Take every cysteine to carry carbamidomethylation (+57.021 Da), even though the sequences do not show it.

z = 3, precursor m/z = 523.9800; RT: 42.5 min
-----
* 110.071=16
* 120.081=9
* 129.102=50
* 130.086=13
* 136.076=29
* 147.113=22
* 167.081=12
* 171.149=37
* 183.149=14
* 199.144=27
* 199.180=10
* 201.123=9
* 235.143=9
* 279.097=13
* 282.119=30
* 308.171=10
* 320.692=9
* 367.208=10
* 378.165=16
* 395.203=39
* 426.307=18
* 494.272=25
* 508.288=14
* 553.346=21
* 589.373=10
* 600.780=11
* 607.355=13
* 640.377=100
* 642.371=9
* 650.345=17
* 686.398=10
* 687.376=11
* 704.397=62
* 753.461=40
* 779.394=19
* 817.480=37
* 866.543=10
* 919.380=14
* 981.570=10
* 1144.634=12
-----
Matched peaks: 147.113 -> y(1) | 553.346 -> y(5) | 640.377 -> y(6) | 320.692 -> y(6)^2 | 753.461 -> y(7) | 866.543 -> y(8) | 981.570 -> y(9) | 1144.634 -> y(10) | 426.307 -> b(4) | 589.373 -> b(5) | 704.397 -> b(6) | 817.480 -> b(7) | 129.102 -> y(1)-18 | 130.086 -> y(1)-17 | 687.376 -> b(6)-17 | 171.149 -> int(VV-28) | 199.144 -> int(VV) | 201.123 -> int(LS) | 279.097 -> int(YD) | 282.119 -> int(SGH) | 308.171 -> int(GHI) | 378.165 -> int(VYD) | 395.203 -> int(LSGH) | 110.071 -> Imm-H | 136.076 -> Imm-Y
Best candidate: KVVVYDLLSGHIVK (probable)
Mods: none | Precursor mass error: -6.9 ppm | Share of listed intensity explained: 77% | Cleavages seen: 7 of 13 | Taxon: Homo sapiens | Neutral mass: 1568.918 Da

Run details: Source organism: Homo sapiens. These are HCD spectra.